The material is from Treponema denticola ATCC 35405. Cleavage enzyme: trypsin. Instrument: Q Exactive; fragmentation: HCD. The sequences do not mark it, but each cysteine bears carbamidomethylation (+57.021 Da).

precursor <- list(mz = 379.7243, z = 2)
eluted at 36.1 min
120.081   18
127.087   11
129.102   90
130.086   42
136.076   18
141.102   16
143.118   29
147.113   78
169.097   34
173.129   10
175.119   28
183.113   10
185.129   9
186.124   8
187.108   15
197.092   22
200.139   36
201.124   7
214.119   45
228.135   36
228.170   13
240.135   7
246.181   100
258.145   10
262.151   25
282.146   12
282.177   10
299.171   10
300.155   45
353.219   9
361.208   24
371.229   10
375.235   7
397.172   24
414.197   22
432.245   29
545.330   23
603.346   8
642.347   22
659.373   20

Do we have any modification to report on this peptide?
No modification to report.

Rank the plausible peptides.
{"VNLADVK": "firm"}

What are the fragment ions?
- y1, 147.113
- y2, 246.181
- y3, 361.208
- y4, 432.245
- y5, 545.330
- y6, 659.373
- b2, 214.119
- y1-H2O, 129.102
- y1-NH3, 130.086
- y2-H2O, 228.170
- y6-NH3, 642.347
- b2-NH3, 197.092
- a2, 186.124
- int. LA, 185.129
- int. NL-CO, 200.139
- int. NL, 228.135
- int. NLA, 299.171
- int. LAD, 300.155
- int. NLAD, 414.197

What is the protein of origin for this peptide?
Flagellar assembly protein FliH (TDE_1217, Q73ND8), residues 231 to 237.

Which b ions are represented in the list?
b2.